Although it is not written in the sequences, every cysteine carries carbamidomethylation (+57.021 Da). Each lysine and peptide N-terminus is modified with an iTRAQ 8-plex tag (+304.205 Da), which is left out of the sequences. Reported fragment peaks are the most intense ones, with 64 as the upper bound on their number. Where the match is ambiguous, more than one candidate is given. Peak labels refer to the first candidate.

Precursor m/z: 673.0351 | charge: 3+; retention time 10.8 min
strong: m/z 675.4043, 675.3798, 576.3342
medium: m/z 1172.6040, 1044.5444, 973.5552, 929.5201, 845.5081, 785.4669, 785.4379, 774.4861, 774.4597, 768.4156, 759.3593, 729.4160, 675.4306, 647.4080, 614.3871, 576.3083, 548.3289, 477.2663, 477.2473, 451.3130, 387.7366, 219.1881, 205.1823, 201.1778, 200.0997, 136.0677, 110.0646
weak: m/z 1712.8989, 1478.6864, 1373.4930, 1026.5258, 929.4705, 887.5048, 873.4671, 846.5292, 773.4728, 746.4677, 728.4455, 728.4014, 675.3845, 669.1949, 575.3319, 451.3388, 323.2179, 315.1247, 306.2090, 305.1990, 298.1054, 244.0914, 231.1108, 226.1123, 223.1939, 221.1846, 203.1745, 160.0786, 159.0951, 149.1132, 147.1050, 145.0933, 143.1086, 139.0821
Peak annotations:
| m/z | ion |
|---|---|
| 451.31 | y1 |
| 477.27 | b2 |
| 548.33 | a3 |
| 576.33 | b3 |
| 614.39 | y2 |
| 647.41 | a4 |
| 675.40 | b4 |
| 768.42 | y4-17 |
| 774.46 | b5 |
| 785.44 | y4 |
| 845.51 | b6 |
| 929.52 | y6 |
| 973.56 | b7 |
| 1026.53 | y7-18 |
| 1044.54 | y7 |
| 1172.60 | y8 |
Peptide matches:
* GDVVVAQDGSGNYK (0.99)
Modifications: only the fixed ones
Calculated monoisotopic mass: 2016.0737 Da
Precursor mass error: +4.8 ppm
Matched intensity: 46%
Bond coverage: 10 of 13
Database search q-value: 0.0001
Neutral mass: 2016.083 Da

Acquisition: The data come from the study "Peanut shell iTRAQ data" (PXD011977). The sample originates from Arachis hypogaea. Experimental condition: run type: fraction series; material: shell; extract: high-pH reversed-phase peptide fraction; itraq channels: mixed treatment conditions. The peptides come from proteins digested with trypsin. The spectra were recorded on TripleTOF 5600.